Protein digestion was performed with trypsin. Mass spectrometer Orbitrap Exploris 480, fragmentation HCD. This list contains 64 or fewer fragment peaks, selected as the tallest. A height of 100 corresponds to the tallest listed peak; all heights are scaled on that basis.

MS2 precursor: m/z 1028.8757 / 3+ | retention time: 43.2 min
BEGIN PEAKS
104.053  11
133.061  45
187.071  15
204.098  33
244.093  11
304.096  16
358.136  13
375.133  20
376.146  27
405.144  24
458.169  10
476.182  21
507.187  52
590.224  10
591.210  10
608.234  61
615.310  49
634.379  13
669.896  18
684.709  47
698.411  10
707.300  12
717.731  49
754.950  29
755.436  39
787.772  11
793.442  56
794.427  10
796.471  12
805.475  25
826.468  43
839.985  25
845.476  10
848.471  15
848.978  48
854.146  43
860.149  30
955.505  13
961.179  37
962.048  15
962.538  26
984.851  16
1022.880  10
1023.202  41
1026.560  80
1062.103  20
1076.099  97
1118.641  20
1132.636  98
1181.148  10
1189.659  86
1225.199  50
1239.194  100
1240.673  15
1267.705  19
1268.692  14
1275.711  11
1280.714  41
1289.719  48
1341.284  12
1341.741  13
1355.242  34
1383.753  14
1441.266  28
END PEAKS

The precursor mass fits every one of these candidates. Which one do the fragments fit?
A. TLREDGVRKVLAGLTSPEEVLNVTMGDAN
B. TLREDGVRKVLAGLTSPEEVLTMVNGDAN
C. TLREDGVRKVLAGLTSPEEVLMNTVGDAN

Result: A, TLREDGVRKVLAGLTSPEEVLNVTMGDAN. Tally of matched b and y ions: 23 for A, 17 for B and 17 for C.

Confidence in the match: 99%
Annotated peaks: 133.061 is y1 | 204.098 is y2 | 376.146 is y4 | 507.187 is y5 | 608.234 is y6 | 707.300 is y7 | 615.310 is b5 | 634.379 is b11^2 | 669.896 is b12^2 | 698.411 is b13^2 | 754.950 is b14^2 | 805.475 is b15^2 | 848.978 is b16^2 | 962.048 is b18^2 | 1026.560 is b19^2 | 1076.099 is b20^2 | 1132.636 is b21^2 | 1189.659 is b22^2 | 1239.194 is b23^2 | 1289.719 is b24^2 | 1355.242 is b25^2 | 1383.753 is b26^2 | 1441.266 is b27^2 | 187.071 is y2-NH3 | 358.136 is y4-H2O | 590.224 is y6-H2O | 591.210 is y6-NH3 | 796.471 is b15-H2O^2 | 839.985 is b16-H2O^2 | 1181.148 is b22-NH3^2 | 1280.714 is b24-H2O^2 | 1022.880 is precursor-H2O^3 | 1023.202 is precursor-NH3^3 | 244.093 is int(GDA) | 304.096 is int(MGD) | 375.133 is int(MGDA) | 405.144 is int(TMGD) | 104.053 is Imm-M